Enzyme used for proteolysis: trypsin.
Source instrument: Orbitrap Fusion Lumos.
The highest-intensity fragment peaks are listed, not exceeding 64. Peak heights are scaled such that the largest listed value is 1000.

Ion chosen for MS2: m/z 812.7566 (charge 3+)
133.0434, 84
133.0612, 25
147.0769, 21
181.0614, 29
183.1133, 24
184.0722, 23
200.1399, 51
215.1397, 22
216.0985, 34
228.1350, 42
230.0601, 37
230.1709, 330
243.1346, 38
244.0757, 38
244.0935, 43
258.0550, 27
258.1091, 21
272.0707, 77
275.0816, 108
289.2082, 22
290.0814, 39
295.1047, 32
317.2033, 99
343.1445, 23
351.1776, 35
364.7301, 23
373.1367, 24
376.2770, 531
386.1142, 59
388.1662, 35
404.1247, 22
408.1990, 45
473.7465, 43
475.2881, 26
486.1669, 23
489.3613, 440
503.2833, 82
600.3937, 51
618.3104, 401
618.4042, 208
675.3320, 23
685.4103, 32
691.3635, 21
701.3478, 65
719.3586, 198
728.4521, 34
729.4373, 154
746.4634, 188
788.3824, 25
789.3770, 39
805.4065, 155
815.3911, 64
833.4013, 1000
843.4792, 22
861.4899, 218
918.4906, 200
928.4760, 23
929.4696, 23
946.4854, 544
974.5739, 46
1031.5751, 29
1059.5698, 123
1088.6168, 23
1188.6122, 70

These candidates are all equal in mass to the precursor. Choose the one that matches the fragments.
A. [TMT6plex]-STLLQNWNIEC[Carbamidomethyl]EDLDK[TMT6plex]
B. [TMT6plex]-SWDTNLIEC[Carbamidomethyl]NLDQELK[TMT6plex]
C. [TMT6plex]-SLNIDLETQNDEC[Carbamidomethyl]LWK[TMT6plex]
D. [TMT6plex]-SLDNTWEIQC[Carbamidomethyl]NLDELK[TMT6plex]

B, namely [TMT6plex]-SWDTNLIEC[Carbamidomethyl]NLDQELK[TMT6plex]. Matched b and y fragment ions: 2 for A, 15 for B, 2 for C and 6 for D.

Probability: 0.99
Peak identities: 376.2770 (y1+ +K[TMT6plex]); 489.3613 (y2+ +L); 618.4042 (y3+ +E); 746.4634 (y4+ +Q); 861.4899 (y5+ +D); 974.5739 (y6+ +L); 1088.6168 (y7+ +N); 317.2033 (b1+ +[TMT6plex]-S); 503.2833 (b2+ +W); 618.3104 (b3+ +D); 719.3586 (b4+ +T); 833.4013 (b5+ +N); 946.4854 (b6+ +L); 1059.5698 (b7+ +I); 1188.6122 (b8+ +E); 600.3937 (y3-H2O+); 728.4521 (y4-H2O+); 729.4373 (y4-NH3+); 364.7301 (y4-H2O++); 843.4792 (y5-H2O+); 701.3478 (b4-H2O+); 815.3911 (b5-H2O+); 928.4760 (b6-H2O+); 289.2082 (a1+); 475.2881 (a2+); 691.3635 (a4+); 805.4065 (a5+); 918.4906 (a6+); 1031.5751 (a7+); 200.1399 (internal NL-CO); 215.1397 (internal IE-CO); 216.0985 (internal TN); 228.1350 (internal NL); 243.1346 (internal IE); 244.0935 (internal DQ); 258.1091 (internal QE); 272.0707 (internal EC[Carbamidomethyl]-H2O); 275.0816 (internal C[Carbamidomethyl]N); 290.0814 (internal EC[Carbamidomethyl]); 373.1367 (internal DQE); 386.1142 (internal EC[Carbamidomethyl]N-H2O); 388.1662 (internal C[Carbamidomethyl]NL); 404.1247 (internal EC[Carbamidomethyl]N); 133.0434 (imm C(cam)); 230.1709 (intact tag)